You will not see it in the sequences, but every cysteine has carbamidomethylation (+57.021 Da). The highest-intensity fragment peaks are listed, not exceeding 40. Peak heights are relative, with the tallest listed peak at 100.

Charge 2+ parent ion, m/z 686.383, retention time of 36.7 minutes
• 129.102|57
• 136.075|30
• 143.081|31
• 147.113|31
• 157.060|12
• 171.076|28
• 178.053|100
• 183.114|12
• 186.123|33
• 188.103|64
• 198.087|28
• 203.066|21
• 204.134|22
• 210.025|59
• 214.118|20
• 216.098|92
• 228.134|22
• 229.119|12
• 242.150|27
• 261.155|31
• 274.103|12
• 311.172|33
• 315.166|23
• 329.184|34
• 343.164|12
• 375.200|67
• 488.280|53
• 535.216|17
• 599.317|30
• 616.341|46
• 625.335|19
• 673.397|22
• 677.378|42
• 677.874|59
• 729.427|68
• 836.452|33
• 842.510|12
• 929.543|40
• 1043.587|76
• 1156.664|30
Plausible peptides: {"NTLNSLIQLNNK": 0.99}
Modifications: none
Chemical formula: C58H102N18O20
Share of listed intensity explained: 67%
Backbone bonds with an ion: 10 of 11
Taxon: Dictyostelium discoideum
Precursor neutral mass: 1370.751 Da
Peak assignments:
* 216.098 = b2+
* 1043.587 = y9+
* 729.427 = y6+
* 375.200 = y3+
* 188.103 = a2+
* 677.874 = p-NH3++
* 129.102 = y1-H2O+
* 488.280 = y4+
* 616.341 = y5+
* 677.378 = p-H2O++
* 929.543 = y8+
* 329.184 = b3+
* 311.172 = b3-H2O+
* 147.113 = y1+
* 261.155 = y2+
* 599.317 = y5-NH3+
* 1156.664 = y10+
* 198.087 = b2-H2O+
* 242.150 = internal-IQ
* 315.166 = internal-LNS
* 228.134 = internal-LN
* 625.335 = b6-H2O+
* 842.510 = y7+

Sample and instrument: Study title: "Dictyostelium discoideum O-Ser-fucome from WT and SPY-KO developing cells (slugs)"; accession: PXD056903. Sample organism: Dictyostelium discoideum. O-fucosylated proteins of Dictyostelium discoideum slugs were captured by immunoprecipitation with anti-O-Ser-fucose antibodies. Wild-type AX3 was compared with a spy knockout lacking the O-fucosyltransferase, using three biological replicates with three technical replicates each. Sample details: strain: AX3; genotype: wild type; treatment: immunoprecipitation with anti-O-Ser-fucose antibody; extract: anti-FOS immunoprecipitate. Proteins were digested with trypsin. The peptide ions were fragmented by HCD; the mass spectrometer was Q Exactive Plus.